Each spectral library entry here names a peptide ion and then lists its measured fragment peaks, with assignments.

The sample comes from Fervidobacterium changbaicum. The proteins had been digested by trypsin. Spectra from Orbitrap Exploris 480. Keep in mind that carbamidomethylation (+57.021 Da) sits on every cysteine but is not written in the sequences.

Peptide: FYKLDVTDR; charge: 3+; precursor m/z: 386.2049
120.081	81	imm(F)
120.091	5	?
129.066	23	?
129.102	44	?
130.086	5	?
136.076	100	imm(Y)
141.103	4	?
143.118	9	?
145.061	3	?
147.076	49	?
147.090	4	?
147.113	5	?
158.093	6	y1-NH3
169.097	5	?
174.055	3	?
175.071	28	?
175.119	53	y1
187.144	4	?
193.097	4	?
197.164	3	?
199.181	4	?
201.124	14	?
211.143	4	?
216.098	7	?
218.151	3	?
223.107	17	?
226.541	27	?
226.573	9	?
228.134	3	?
229.120	3	?
233.164	5	?
249.159	10	?
251.102	4	?
257.246	5	?
261.158	3	?
270.185	3	?
271.113	3	?
273.120	4	y2-NH3
277.154	4	?
283.145	4	a2
292.165	3	?
305.161	15	?
320.124	9	?
322.186	32	?
338.136	3	?
344.213	3	?
351.718	5	?
391.193	12	y3
423.739	8	y7 2+
435.271	62	?
490.262	6	y4
492.294	5	?
544.349	5	?
554.273	4	?
559.316	3	?
581.308	3	?
598.334	84	?
605.286	9	y5
605.383	6	?
667.347	6	b5
685.364	24	?
695.346	7	?
718.369	16	y6
1185.305	3	?
Estimated confidence: 99%

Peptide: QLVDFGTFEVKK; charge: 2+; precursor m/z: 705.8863
120.081	81	imm(F)
129.066	15	?
129.102	81	y1-H2O
130.086	16	y1-NH3
133.043	11	?
136.076	36	?
147.113	33	y1
169.135	8	?
173.092	10	?
175.119	21	?
183.150	16	?
185.164	8	?
196.144	36	?
197.128	65	?
201.124	10	?
214.155	100	a2
215.103	26	internal-VD
224.139	39	b2-H2O
225.124	10	b2-NH3
226.538	66	?
226.570	52	?
228.172	12	internal-VK
229.154	19	?
233.164	8	?
235.109	13	?
242.150	65	b2
257.197	8	y2-H2O
272.172	16	?
275.208	37	y2
277.119	11	internal-FE
296.196	12	?
323.208	18	b3-H2O
324.193	24	b3-NH3
341.218	17	b3
374.276	26	y3
435.190	9	internal-GTFE
438.236	27	b4-H2O
439.221	31	b4-NH3
478.263	12	y8 2+
503.322	9	y4
531.270	20	?
535.774	12	y9 2+
585.298	7	b5-H2O
586.287	8	b5-NH3
650.389	12	y5
696.877	52	precursor-H2O 2+
744.366	11	b7-NH3
751.437	10	y6
778.353	14	?
790.438	10	y7-H2O
796.352	18	?
808.454	75	y7
890.445	10	b8-H2O
955.521	65	y8
1019.485	26	b9-H2O
1035.487	7	?
1052.546	12	y9-H2O
1070.552	93	y9
1118.544	15	b10-H2O
1119.567	10	?
1120.592	8	?
1169.617	76	y10
1171.636	9	?
1282.695	10	y11
Estimated confidence: 99%